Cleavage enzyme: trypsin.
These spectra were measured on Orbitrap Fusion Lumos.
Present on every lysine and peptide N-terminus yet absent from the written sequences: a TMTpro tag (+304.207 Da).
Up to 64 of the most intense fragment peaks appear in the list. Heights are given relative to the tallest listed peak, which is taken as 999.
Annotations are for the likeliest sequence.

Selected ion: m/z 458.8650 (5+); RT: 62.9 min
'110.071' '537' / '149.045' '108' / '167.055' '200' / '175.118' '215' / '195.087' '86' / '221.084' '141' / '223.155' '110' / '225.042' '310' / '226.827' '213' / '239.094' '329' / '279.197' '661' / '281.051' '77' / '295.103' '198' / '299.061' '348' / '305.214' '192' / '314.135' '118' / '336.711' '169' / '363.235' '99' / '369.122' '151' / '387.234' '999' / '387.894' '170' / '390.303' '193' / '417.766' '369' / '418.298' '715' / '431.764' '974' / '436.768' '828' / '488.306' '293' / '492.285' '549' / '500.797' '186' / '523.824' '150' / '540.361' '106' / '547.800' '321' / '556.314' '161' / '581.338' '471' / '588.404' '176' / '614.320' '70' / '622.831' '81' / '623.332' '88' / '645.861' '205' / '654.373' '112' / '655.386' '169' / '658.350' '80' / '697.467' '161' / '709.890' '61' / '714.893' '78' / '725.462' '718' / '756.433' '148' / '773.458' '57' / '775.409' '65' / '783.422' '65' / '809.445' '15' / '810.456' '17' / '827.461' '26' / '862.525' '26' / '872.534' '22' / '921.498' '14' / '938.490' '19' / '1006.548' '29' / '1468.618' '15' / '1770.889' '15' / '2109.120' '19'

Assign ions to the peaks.
* 175.118 = y1
* 279.197 = y4^2
* 336.711 = y5^2
* 773.458 = y6
* 387.234 = y6^2
* 872.534 = y7
* 436.768 = y7^2
* 500.797 = y8^2
* 622.831 = y10^2
* 658.350 = y11^2
* 714.893 = y12^2
* 783.422 = y13^2
* 418.298 = b1
* 588.404 = b3
* 725.462 = b4
* 363.235 = b4^2
* 862.525 = b5
* 431.764 = b5^2
* 488.306 = b6^2
* 523.824 = b7^2
* 581.338 = b8^2
* 387.894 = b8^3
* 645.861 = b9^2
* 709.890 = b10^2
* 540.361 = y4-NH3
* 655.386 = y5-NH3
* 756.433 = y6-NH3
* 492.285 = y8-NH3^2
* 556.314 = y9-H2O^2
* 614.320 = y10-NH3^2
* 390.303 = a1
* 697.467 = a4
* 195.087 = int(GH)
* 110.071 = immonium H
* 305.214 = intact tag
* 623.332 = y10^2 13C

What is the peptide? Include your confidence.
LIGHHIADEQVTDILRR [99%]

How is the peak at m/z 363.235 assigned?
m/z 363.235 is identified as b4^2, representing the first 4 residues (LIGH), charge 2+.